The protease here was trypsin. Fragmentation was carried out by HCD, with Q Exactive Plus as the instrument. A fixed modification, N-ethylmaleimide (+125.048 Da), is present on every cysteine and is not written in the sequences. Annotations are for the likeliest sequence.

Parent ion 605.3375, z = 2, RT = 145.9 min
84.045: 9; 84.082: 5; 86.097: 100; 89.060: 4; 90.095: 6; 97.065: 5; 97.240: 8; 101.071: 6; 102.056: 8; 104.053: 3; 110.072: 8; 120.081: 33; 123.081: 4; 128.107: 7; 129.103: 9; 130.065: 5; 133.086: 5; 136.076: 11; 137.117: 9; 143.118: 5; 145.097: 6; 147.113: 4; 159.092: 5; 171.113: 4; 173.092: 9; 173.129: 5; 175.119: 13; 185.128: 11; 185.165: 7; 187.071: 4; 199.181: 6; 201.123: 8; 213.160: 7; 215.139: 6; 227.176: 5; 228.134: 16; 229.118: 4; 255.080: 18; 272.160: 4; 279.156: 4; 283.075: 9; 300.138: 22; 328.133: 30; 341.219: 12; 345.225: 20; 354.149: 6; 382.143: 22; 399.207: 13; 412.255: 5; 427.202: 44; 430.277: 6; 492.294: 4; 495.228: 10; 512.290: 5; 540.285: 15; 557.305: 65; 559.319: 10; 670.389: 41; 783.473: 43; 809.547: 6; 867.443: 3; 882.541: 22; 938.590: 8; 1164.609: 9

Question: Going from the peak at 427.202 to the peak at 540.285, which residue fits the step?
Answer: They sit 113.083 apart, and that matches leucine or isoleucine (L/I) (residue mass 113.084).

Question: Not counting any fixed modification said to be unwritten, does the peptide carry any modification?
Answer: None to report.

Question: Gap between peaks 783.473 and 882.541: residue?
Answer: Subtraction gives 99.068, which matches the residue mass of valine (V) (99.068).

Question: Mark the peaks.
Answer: imm. L/I 86.097, internal GI-CO 143.118, internal GI 171.113, y1 175.119, internal VI-CO 185.165, internal IL-CO 199.181, internal VI 213.160, internal IL 227.176, y5^2 279.156, a2 300.138, b2 328.133, y3 345.225, a3 399.207, b3 427.202, a4 512.290, b4 540.285, y5 557.305, y6 670.389, y7 783.473, y8 882.541

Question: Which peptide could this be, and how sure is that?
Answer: CVVILPDGIR
Conf.: secure
Lower-ranked matches: none

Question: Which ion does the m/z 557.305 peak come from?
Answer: You are looking at y5 at m/z 557.305, which corresponds to the last 5 residues (PDGIR), charge 1+.

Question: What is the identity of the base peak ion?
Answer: m/z 86.097 is identified as imm. L/I, representing the immonium ion of leucine or isoleucine.